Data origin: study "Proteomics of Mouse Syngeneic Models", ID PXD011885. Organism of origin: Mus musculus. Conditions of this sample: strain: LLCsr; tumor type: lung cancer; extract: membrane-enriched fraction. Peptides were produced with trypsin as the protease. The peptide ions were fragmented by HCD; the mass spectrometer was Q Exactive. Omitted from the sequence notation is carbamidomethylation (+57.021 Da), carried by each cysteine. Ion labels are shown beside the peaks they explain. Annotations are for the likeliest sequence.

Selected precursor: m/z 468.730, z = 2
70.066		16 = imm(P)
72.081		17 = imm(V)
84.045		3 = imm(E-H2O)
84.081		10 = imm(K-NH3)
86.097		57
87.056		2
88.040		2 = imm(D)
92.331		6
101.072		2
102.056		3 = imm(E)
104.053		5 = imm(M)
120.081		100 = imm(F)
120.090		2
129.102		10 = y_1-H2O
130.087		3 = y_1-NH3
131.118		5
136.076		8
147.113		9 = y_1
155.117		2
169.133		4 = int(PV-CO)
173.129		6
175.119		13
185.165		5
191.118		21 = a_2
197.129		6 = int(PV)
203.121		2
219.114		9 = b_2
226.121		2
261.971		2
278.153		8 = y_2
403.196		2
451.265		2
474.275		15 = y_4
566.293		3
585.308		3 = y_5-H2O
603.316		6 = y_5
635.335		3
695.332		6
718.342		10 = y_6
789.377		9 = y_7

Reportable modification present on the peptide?
No, none to report.

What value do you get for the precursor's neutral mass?
Result 935.445 Da; calc: (m/z − 1.00728) × 2.

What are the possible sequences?
#1 FADEPVMK - 99%

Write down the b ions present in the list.
b2.